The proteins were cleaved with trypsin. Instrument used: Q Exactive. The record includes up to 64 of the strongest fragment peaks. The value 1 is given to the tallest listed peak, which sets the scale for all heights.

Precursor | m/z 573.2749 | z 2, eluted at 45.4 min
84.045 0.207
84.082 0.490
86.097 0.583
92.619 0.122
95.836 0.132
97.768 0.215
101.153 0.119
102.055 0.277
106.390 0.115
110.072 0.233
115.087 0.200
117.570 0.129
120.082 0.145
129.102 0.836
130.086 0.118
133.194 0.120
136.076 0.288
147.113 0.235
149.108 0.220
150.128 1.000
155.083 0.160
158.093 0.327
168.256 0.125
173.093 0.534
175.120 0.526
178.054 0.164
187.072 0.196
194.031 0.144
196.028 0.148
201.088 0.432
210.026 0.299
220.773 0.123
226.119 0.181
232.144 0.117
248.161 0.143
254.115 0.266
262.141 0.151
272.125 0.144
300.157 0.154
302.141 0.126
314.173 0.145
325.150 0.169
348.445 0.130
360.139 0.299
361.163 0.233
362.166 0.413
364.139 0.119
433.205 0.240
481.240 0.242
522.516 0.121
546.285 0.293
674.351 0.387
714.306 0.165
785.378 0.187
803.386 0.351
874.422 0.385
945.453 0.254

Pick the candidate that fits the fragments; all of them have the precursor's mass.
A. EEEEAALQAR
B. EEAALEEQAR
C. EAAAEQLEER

Candidate C: EAAAEQLEER. Number of matched b and y ions: 1 for A, 1 for B and 9 for C.

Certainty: 99%
Ion assignments: imm(E-H2O) (84.045) | imm(L/I) (86.097) | a(1) (102.055) | y(1)-NH3 (158.093) | a(2) (173.093) | y(1) (175.120) | b(2) (201.088) | b(3)-H2O (254.115) | b(3) (272.125) | b(4)-H2O (325.150) | y(3) (433.205) | y(4) (546.285) | y(5) (674.351) | y(6)-H2O (785.378) | y(6) (803.386) | y(7) (874.422) | y(8) (945.453)